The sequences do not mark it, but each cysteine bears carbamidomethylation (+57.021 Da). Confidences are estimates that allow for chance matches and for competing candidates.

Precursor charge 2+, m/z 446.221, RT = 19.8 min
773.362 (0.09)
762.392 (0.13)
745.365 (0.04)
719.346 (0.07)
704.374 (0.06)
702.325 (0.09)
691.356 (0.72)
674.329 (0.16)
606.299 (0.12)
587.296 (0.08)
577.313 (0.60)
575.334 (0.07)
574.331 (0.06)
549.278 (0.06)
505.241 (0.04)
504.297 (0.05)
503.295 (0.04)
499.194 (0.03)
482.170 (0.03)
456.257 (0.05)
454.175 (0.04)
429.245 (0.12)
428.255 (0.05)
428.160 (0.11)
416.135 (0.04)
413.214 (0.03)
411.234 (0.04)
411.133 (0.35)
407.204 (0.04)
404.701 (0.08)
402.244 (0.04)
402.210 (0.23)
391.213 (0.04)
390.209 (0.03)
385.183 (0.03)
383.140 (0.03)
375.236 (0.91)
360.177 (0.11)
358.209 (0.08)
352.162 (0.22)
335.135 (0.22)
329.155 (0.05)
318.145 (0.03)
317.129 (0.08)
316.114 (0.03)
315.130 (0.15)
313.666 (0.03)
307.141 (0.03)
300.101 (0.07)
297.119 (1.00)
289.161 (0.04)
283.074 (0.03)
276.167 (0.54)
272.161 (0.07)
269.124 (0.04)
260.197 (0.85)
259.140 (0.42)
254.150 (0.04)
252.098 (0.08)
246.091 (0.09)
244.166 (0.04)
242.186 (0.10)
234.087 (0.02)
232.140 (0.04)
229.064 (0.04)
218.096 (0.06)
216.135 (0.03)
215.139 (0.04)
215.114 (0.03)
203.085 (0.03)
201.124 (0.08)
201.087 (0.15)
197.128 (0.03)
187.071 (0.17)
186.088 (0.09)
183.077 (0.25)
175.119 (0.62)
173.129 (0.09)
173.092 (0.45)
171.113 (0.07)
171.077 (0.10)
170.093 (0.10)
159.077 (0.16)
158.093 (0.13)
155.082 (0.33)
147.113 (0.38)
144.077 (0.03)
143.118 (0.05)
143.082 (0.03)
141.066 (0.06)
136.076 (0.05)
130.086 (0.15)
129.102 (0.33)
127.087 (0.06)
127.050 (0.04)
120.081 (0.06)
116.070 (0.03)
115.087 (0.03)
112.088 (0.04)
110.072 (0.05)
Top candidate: EANMAVTR
How sure: very strong, 99%
Modified residues: none
Chemical formula: C35H62N12O13S
Intensity explained: 54%
Bonds covered: 6 of 7
Organism: Homo sapiens
Measured neutral mass: 890.427 Da
Order not fixed by the main ion series: M4-A5
What each peak is: y1+ (175.119); y2+ (276.167); y3+ (375.236); y5+ (577.313); y5++ (289.161); y6+ (691.356); y7+ (762.392); b2+ (201.087); b3+ (315.130); y1-NH3+ (158.093); y2-NH3+ (259.140); y3-NH3+ (358.209); y4-NH3+ (429.245); y6-NH3+ (674.329); y7-NH3+ (745.365); b2-H2O+ (183.077); b3-H2O+ (297.119); b4-H2O+ (428.160); b5-H2O+ (499.194); a2+ (173.092); internal-AV-CO (143.118); internal-AV (171.113); internal-VT-CO (173.129); internal-AN (186.088); internal-VT (201.124); internal-MA (203.085); internal-NM-CO (218.096); internal-NM (246.091); internal-AVT-H2O (254.150); internal-AVT (272.161); internal-ANM (317.129); imm(R-NH3) (112.088)

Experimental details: Organism: Homo sapiens. Sample details: clinical group: histologically normal; time: adult; material: lung; extract: SDS-PAGE gel protein fractionation; method: gel fractionation, LTQ Orbitrap Elite; fraction: 03. The peptides come from proteins digested with trypsin. Fragmentation by HCD.